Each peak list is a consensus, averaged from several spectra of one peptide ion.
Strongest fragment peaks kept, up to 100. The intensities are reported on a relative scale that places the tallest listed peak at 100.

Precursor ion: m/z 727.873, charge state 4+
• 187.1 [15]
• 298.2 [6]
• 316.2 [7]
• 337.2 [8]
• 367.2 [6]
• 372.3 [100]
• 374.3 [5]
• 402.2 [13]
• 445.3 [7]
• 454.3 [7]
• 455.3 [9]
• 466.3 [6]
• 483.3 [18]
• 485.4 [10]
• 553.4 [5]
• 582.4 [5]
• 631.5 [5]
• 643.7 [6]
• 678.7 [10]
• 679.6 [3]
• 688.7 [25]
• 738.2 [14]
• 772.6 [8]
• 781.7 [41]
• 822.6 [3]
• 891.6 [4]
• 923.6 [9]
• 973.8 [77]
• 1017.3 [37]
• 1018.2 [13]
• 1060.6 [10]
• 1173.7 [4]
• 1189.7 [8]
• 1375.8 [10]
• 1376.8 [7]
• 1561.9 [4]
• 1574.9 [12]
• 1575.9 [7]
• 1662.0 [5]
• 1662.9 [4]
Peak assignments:
| m/z | ion |
|---|---|
| 372.3 | y3 +PQK |
| 485.4 | y4 +I |
| 923.6 | y8 |
| 1060.6 | y9 +H |
| 1189.7 | y10 +E |
| 1375.8 | y12 +SV |
| 688.7 | y12^2+ |
| 738.2 | y13^2+ +V |
| 1561.9 | y14 +S |
| 781.7 | y14^2+ |
| 973.8 | y18^2+ |
| 1017.3 | y19^2+ +S |
| 678.7 | y19^3+ |
| 187.1 | b2 +GE |
| 402.2 | b4 +NT |
| 772.6 | y14-H2O^2+ |
| 483.3 | b5-H2O |
| 631.5 | b6-NH3 |
| 374.3 | a4 |
| 1376.8 | y12 isotope |
Ranking:
1. GENTVFDISPSSLSVSVEHSHLTIPQK [0.90]
Formula: C127H202N34O44
Theoretical neutral mass: 2907.4614 Da
Backbone bonds with an ion: 12 of 26
Order not fixed by the main ion series: G1-E2, N3-T4, V5-I8, P10-L13, S16-V17, S20-T23, P25-K27

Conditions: The sample is from Zea mays. Fragmentation | HCD. Fragments were measured at unit resolution, so match them within 0.5 m/z.